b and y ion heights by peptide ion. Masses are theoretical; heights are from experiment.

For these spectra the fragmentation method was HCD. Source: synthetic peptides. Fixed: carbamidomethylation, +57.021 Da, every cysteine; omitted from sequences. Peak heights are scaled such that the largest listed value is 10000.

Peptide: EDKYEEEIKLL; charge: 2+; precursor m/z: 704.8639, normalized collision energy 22
132.102 <149> <y1>
245.077 <122> <b2>
245.186 <3213> <y2>
373.172 <523> <b3>
373.281 <2406> <y3>
462.185 <82> <b7++>
486.365 <1044> <y4>
536.235 <590> <b4>
582.775 <497> <b9++>
582.829 <1501> <y9++>
615.408 <453> <y5>
639.317 <10000> <b10++>
640.343 <1846> <y10++>
665.278 <666> <b5>
744.450 <760> <y6>
794.320 <438> <b6>
873.493 <787> <y7>
923.363 <926> <b7>
1164.542 <2023> <b9>
1277.626 <80> <b10>

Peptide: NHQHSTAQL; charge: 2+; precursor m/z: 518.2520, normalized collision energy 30
132.102 <10000> <y1>
252.109 <2281> <b2>
260.160 <2440> <y2>
380.168 <2996> <b3>
388.675 <3313> <b7++>
452.705 <5757> <b8++>
517.227 <2177> <b4>
705.306 <1345> <b6>
776.343 <3667> <b7>

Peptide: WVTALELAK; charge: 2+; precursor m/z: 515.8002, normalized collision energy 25
147.113 <184> <y1>
218.150 <150> <y2>
286.155 <2798> <b2>
331.234 <251> <y3>
373.226 <62> <y7++>
387.203 <312> <b3>
422.761 <25> <y8++>
458.240 <52> <b4>
460.277 <230> <y4>
571.324 <49> <b5>
573.361 <417> <y5>
644.398 <1027> <y6>
700.366 <27> <b6>
745.445 <10000> <y7>
813.451 <18> <b7>
844.514 <1287> <y8>
884.488 <21> <b8>

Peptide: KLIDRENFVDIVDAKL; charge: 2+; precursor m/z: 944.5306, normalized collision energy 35
132.102 <96> <y1>
242.186 <450> <b2>
260.197 <4385> <y2>
331.234 <2376> <y3>
355.270 <304> <b3>
446.261 <1560> <y4>
470.297 <453> <b4>
508.780 <1051> <b8++>
545.329 <766> <y5>
558.314 <1031> <b9++>
615.828 <10000> <b10++>
626.398 <338> <b5>
672.370 <2149> <b11++>
721.904 <446> <b12++>
755.441 <462> <b6>
773.440 <319> <y7>
779.417 <1592> <b13++>
814.936 <369> <b14++>
823.941 <133> <y14++>
869.484 <526> <b7>
878.983 <401> <b15++>
1016.552 <820> <b8>
1115.621 <1039> <b9>
1133.620 <207> <y10>
1230.648 <5234> <b10>
1343.732 <889> <b11>
1442.800 <475> <b12>
1557.827 <934> <b13>
1628.864 <167> <b14>

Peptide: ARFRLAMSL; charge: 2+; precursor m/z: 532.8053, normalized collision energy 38
132.102 <9028> <y1>
219.134 <10000> <y2>
228.146 <1573> <b2>
266.161 <3147> <b4++>
322.703 <1152> <b5++>
350.174 <1858> <y3>
358.222 <1382> <b6++>
423.742 <1672> <b7++>
467.258 <3645> <b8++>
837.465 <6465> <y7>

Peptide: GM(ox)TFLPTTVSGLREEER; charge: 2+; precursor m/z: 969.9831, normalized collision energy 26
175.119 <5688> <y1>
205.064 <829> <b2>
304.162 <10000> <y2>
306.112 <1379> <b3>
433.204 <1705> <y3>
453.180 <1886> <b4>
562.247 <925> <y4>
566.264 <1394> <b5>
687.355 <3147> <y12++>
743.897 <1725> <y13++>
817.431 <3350> <y14++>
867.955 <2234> <y15++>
975.485 <1085> <y8>
1373.702 <5449> <y12>
1635.805 <2939> <b15>
1764.847 <981> <b16>

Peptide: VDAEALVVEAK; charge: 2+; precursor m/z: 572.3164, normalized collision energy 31
147.113 <6172> <y1>
215.103 <8818> <b2>
218.150 <4995> <y2>
286.140 <3408> <b3>
347.193 <2133> <y3>
415.182 <657> <b4>
446.261 <4382> <y4>
545.329 <4495> <y5>
599.304 <1267> <b6>
658.413 <6431> <y6>
698.372 <1362> <b7>
729.451 <9839> <y7>
858.493 <5957> <y8>
929.530 <10000> <y9>
1044.557 <4783> <y10>

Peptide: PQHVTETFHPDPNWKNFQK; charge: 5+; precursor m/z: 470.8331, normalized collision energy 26
147.113 <2998> <y1>
182.092 <250> <b3++>
226.119 <1338> <b2>
231.627 <847> <b4++>
275.171 <410> <y2>
282.150 <1092> <b5++>
346.672 <333> <b6++>
359.842 <1024> <b9+++>
363.178 <4414> <b3>
397.196 <504> <b7++>
422.240 <385> <y3>
425.216 <5894> <y10+++>
430.535 <2478> <b11+++>
462.246 <4075> <b4>
500.900 <351> <b13+++>
531.280 <10000> <y8++>
536.283 <3931> <y4>
539.259 <1078> <b9++>
553.607 <864> <y13+++>
596.622 <845> <y14+++>
630.304 <2284> <y15+++>
637.320 <3604> <y10++>
645.299 <1497> <b11++>
664.378 <1774> <y5>
692.336 <498> <b6>
693.826 <443> <b12++>
750.847 <2500> <b13++>
793.384 <1438> <b7>
829.907 <422> <y13++>
850.457 <406> <y6>
940.452 <561> <b8>

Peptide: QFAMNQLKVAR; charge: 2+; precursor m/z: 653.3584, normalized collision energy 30
175.119 <3320> <y1>
246.156 <3169> <y2>
276.134 <3091> <b2>
345.224 <3484> <y3>
347.171 <3450> <b3>
414.756 <1464> <y7++>
473.319 <3645> <y4>
478.212 <205> <b4>
480.276 <1423> <y8++>
515.795 <3562> <y9++>
586.404 <2971> <y5>
589.329 <2529> <y10++>
592.255 <200> <b5>
714.462 <3252> <y6>
720.313 <166> <b6>
828.505 <6821> <y7>
959.545 <5415> <y8>
1030.583 <10000> <y9>
1131.598 <214> <b10>
1177.651 <856> <y10>

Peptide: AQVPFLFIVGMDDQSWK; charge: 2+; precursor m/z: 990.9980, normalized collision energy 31
147.113 <221> <y1>
200.103 <10000> <b2>
299.171 <1820> <b3>
333.192 <745> <y2>
396.224 <158> <b4>
420.224 <836> <y3>
543.293 <143> <b5>
548.283 <1139> <y4>
656.377 <693> <b6>
663.310 <1379> <y5>
663.313 <1379> <y11++>
778.337 <1210> <y6>
803.445 <434> <b7>
841.916 <793> <y14++>
891.450 <191> <y15++>
909.377 <1150> <y7>
916.529 <173> <b8>
966.399 <7256> <y8>
1065.467 <5586> <y9>
1178.551 <3174> <y10>
1325.620 <3621> <y11>
1438.703 <1326> <y12>
1585.772 <343> <y13>
1682.825 <2571> <y14>

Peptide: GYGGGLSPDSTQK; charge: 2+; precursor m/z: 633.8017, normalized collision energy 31
147.113 <1617> <y1>
221.092 <3254> <b2>
275.171 <663> <y2>
278.114 <1250> <b3>
335.135 <864> <b4>
376.219 <978> <y3>
381.685 <390> <y7++>
392.156 <522> <b5>
463.251 <1907> <y4>
505.241 <847> <b6>
523.759 <427> <y11++>
578.278 <591> <y5>
592.273 <689> <b7>
675.331 <9565> <y6>
762.363 <10000> <y7>
875.447 <1456> <y8>
932.468 <2008> <y9>
989.490 <2433> <y10>
1046.511 <7534> <y11>

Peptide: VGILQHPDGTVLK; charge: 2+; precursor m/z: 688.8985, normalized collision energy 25
147.113 <2489> <y1>
260.197 <2212> <y2>
270.181 <3318> <b3>
383.265 <1802> <b4>
433.740 <355> <y8++>
497.769 <1009> <y9++>
509.769 <600> <b10++>
511.324 <1727> <b5>
517.334 <1888> <y5>
554.311 <3701> <y10++>
559.304 <532> <b11++>
610.854 <1573> <y11++>
615.846 <393> <b12++>
632.361 <641> <y6>
639.364 <2469> <y12++>
648.383 <6094> <b6>
729.414 <10000> <y7>
860.462 <1292> <b8>
866.473 <8223> <y8>
994.532 <3435> <y9>
1018.532 <658> <b10>
1107.616 <1840> <y10>
1117.600 <2781> <b11>
1230.684 <2644> <b12>

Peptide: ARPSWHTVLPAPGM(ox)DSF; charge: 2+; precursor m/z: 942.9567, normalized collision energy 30
166.086 <162> <y1>
228.146 <641> <b2>
253.118 <234> <y2>
468.246 <750> <b8++>
515.181 <398> <y4>
524.788 <798> <b9++>
572.202 <173> <y5>
573.314 <235> <b10++>
598.310 <726> <b5>
608.833 <487> <b11++>
669.255 <10000> <y6>
685.870 <303> <b13++>
735.369 <1061> <b6>
740.292 <725> <y7>
759.388 <228> <b14++>
836.416 <783> <b7>
837.345 <2930> <y8>
935.485 <3657> <b8>
950.429 <1013> <y9>
1048.569 <7534> <b9>
1145.621 <773> <b10>
1216.659 <7568> <b11>
1370.733 <296> <b13>